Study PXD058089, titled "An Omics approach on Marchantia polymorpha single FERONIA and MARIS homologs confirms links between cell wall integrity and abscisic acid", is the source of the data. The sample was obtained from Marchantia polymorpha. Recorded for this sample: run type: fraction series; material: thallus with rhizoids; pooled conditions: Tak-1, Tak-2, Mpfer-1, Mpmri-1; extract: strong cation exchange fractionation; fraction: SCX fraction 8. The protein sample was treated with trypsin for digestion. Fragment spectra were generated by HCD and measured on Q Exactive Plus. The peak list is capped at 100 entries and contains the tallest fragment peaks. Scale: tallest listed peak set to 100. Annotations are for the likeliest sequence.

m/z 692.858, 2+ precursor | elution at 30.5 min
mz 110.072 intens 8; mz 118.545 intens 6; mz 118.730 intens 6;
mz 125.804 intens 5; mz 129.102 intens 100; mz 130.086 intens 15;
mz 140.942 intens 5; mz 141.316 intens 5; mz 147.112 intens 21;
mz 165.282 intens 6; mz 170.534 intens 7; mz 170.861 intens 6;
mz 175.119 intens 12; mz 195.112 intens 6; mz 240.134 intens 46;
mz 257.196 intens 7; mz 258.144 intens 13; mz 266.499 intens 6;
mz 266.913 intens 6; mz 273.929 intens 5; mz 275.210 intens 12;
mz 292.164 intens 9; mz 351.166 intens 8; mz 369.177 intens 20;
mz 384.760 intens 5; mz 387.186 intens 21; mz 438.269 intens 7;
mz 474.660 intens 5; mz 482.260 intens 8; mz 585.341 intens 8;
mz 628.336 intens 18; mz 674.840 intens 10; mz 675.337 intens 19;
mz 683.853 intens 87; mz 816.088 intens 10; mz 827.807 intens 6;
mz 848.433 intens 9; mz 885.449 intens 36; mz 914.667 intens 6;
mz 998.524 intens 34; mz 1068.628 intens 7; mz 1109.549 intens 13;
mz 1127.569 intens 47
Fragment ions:
ion	m/z
y_1 +K	147.112
y_2 +K	275.210
y_3 +Y	438.269
y_4 +F	585.341
y_7 +GNE	885.449
y_8 +L	998.524
y_9 +E	1127.569
y_10++ +K	628.336
b_2 +EK	258.144
b_3 +E	387.186
y_1-H2O	129.102
y_1-NH3	130.086
y_2-H2O	257.196
y_9-H2O	1109.549
b_2-H2O	240.134
b_3-H2O	369.177
b_4-H2O	482.260
precursor-H2O++	683.853
YK internal	292.164
Possible peptides:
* EKELGNEFYKK [firm]
Modifications: none
Intensity explained: 75%
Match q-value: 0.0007
From protein: STI1 domain-containing protein (AXG93_2953s1090, A0A176WLB3)
Residues: 402-412
Organism: Marchantia polymorpha
Residues the ladder does not order: G5-E7